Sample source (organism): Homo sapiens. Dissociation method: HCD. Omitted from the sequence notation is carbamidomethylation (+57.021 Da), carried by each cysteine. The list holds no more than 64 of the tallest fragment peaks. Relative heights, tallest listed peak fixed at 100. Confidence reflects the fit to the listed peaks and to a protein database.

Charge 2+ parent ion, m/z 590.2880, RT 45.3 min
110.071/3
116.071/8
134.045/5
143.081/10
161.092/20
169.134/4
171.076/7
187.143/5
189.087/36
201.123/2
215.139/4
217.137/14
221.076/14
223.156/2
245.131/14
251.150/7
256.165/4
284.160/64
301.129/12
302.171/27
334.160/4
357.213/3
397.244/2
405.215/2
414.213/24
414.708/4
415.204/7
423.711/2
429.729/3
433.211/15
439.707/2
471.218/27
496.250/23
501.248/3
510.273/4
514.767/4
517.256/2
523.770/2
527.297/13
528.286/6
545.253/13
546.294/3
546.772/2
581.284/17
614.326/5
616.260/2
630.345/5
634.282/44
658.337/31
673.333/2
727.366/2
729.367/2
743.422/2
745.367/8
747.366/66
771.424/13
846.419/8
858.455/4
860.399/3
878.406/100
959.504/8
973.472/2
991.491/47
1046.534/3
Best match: STIMLYHISD - 99%
Molecular formula: C52H82N12O17S
Share of listed intensity explained: 86%
Bonds covered: 9 of 9
Source protein: Advillin (AVIL, O75366)
Annotation:
110.071/3 [immonium H]
116.071/8 [none]
134.045/5 [y1+]
143.081/10 [none]
161.092/20 [a2+]
169.134/4 [none]
171.076/7 [b2-H2O+]
187.143/5 [TI-CO internal]
189.087/36 [b2+]
201.123/2 [IS internal]
215.139/4 [TI internal]
217.137/14 [IM-CO internal]
221.076/14 [y2+]
223.156/2 [HI-CO internal]
245.131/14 [IM internal]
251.150/7 [HI internal]
256.165/4 [none]
284.160/64 [b3-H2O+]
301.129/12 [YH internal]
302.171/27 [b3+]
334.160/4 [y3+]
357.213/3 [none]
397.244/2 [none]
405.215/2 [a4+]
414.213/24 [LYH internal]
414.708/4 [b7-H2O++]
415.204/7 [b4-H2O+]
423.711/2 [b7++]
429.729/3 [none]
433.211/15 [b4+]
439.707/2 [y7++]
471.218/27 [y4+]
496.250/23 [y8++]
501.248/3 [YHIS internal]
510.273/4 [none]
514.767/4 [b9-H2O++]
517.256/2 [none]
523.770/2 [b9++]
527.297/13 [LYHI internal]
528.286/6 [b5-H2O+]
545.253/13 [MLYH internal]
546.294/3 [b5+]
546.772/2 [y9++]
581.284/17 [parent-H2O++]
614.326/5 [none]
616.260/2 [none]
630.345/5 [none]
634.282/44 [y5+]
658.337/31 [none]
673.333/2 [none]
727.366/2 [none]
729.367/2 [none]
743.422/2 [none]
745.367/8 [none]
747.366/66 [y6+]
771.424/13 [none]
846.419/8 [b7+]
858.455/4 [none]
860.399/3 [y7-H2O+]
878.406/100 [y7+]
959.504/8 [b8+]
973.472/2 [y8-H2O+]
991.491/47 [y8+]
1046.534/3 [b9+]